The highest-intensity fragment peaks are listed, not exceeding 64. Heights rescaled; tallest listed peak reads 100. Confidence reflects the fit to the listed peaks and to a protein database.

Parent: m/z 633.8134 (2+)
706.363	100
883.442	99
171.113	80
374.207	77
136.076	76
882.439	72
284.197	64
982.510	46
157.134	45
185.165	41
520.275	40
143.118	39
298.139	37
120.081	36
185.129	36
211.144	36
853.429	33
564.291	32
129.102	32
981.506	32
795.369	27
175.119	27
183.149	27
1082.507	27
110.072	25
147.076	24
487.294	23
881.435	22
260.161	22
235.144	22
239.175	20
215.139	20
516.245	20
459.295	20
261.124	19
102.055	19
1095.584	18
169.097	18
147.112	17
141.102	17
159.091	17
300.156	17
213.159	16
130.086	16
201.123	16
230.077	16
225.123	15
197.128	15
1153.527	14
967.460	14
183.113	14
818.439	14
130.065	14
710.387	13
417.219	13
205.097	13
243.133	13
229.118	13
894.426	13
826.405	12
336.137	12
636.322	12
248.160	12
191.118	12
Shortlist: {"LADNFAAFNQR": "almost certain"}
Elemental formula: C56H83N17O17 | Precursor mass error: -2.4 ppm | Bond coverage: 8 of 10 | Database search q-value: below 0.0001 | Precursor neutral mass: 1265.612 Da
Fragment matches: 120.081: immonium F | 157.134: a2 | 175.119: y1 | 185.129: b2 | 300.156: b3 | 417.219: y3 | 564.291: y4 | 706.363: y6 | 853.429: y7 | 967.460: y8 | 1082.507: y9 | 1153.527: y10

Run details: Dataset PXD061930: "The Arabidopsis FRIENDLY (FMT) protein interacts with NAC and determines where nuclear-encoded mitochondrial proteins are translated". The sample comes from Arabidopsis thaliana. Conditions of this sample: material: seedlings; time: 8 days growth, 6 h biotin labelling; medium: liquid medium; extract: streptavidin-purified biotinylated proteins, on-bead trypsin digest. The proteins were cleaved with trypsin. The peptides were measured on Q Exactive Plus.